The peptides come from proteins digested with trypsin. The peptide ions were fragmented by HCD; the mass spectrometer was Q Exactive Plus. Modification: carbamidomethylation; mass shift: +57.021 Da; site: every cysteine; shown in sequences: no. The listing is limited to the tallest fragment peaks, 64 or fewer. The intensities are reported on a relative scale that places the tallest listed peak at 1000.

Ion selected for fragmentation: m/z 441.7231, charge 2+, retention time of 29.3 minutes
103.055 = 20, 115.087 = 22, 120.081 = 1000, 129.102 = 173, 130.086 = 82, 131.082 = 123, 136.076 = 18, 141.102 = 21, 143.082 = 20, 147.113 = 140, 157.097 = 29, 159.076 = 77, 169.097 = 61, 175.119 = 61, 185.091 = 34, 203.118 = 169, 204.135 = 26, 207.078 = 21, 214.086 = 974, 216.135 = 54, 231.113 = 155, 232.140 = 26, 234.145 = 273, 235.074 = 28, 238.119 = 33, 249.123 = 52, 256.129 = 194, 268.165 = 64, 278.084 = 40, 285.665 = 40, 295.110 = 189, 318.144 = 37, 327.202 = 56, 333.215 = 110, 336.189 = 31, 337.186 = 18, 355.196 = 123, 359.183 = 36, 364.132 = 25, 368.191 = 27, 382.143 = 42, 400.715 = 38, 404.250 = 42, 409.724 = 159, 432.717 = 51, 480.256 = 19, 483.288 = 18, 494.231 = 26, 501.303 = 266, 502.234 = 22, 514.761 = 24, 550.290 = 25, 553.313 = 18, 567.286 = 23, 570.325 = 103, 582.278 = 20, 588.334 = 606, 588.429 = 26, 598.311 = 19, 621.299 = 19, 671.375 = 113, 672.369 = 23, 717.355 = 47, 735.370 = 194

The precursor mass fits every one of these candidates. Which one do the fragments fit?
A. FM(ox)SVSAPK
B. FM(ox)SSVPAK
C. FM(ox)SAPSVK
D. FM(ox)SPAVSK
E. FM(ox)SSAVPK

Candidate D: FM(ox)SPAVSK. The b and y ion matches total 7 for A, 7 for B, 8 for C, 10 for D and 7 for E.

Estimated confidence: very high, 99%
Assignments: {"y1": 147.113, "y2": 234.145, "y3": 333.215, "y4": 404.250, "y5": 501.303, "y6": 588.334, "y7": 735.370, "y7++": 368.191, "b2": 295.110, "b3": 382.143, "y1-H2O": 129.102, "y1-NH3": 130.086, "y2-H2O": 216.135, "y5-H2O": 483.288, "y6-H2O": 570.325, "y6-H2O++": 285.665, "y7-CH4SO": 671.375, "y7-H2O": 717.355, "y7-CH4SO++": 336.189, "y7-H2O++": 359.183, "b2-CH4SO": 231.113, "b3-CH4SO": 318.144, "b3-H2O": 364.132, "prec-CH4SO++": 409.724, "prec-H2O++": 432.717, "internal PA-CO": 141.102, "internal SP-CO": 157.097, "internal PA": 169.097, "internal SP": 185.091, "internal M(ox)S-CO": 207.078, "internal M(ox)S": 235.074, "internal SPA-H2O": 238.119, "internal SPA": 256.129, "internal PAV": 268.165, "internal SPAV": 355.196, "imm. F": 120.081}